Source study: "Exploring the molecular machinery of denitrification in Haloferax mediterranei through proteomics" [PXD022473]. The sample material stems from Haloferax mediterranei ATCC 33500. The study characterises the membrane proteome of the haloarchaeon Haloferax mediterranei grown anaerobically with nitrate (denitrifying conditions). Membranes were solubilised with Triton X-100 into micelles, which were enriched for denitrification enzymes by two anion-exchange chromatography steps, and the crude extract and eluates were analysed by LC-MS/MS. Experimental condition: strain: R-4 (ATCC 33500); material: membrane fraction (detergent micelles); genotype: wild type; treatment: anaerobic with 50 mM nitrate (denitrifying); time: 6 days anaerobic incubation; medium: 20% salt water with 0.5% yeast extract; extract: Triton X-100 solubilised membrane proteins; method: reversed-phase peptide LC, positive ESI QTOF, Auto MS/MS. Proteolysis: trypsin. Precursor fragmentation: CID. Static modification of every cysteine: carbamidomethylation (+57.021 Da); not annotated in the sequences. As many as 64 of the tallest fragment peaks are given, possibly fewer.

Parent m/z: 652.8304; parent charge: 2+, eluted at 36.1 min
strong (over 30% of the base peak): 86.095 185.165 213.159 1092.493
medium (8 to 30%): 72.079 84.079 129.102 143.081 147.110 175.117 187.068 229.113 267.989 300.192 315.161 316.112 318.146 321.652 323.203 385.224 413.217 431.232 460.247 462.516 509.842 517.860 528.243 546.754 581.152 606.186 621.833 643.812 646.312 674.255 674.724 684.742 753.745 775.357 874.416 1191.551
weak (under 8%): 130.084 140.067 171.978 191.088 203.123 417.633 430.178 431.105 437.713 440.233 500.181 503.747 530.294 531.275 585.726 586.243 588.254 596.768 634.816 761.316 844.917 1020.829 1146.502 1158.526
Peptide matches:
- IVSMVEDAQANK: 99%
Explained intensity: 65%
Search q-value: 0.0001
Species: Haloferax mediterranei
Neutral mass: 1303.646 Da
Ion assignments: immonium V (72.079), immonium K-NH3 (84.079), immonium L/I (86.095), y1-H2O (129.102), y1-NH3 (130.084), y1 (147.110), a2 (185.165), internal DA (187.068), b2 (213.159), b3 (300.192), y3-NH3 (315.161), internal EDA (316.112), internal VSM (318.146), b4-H2O (413.217), b4 (431.232), y8++ (437.713), y4 (460.247), b5 (530.294), y5 (531.275), y10++ (546.754), p-H2O++ (643.812), y6 (646.312), y7 (775.357), y8 (874.416), y10 (1092.493), b11 (1158.526), y11 (1191.551)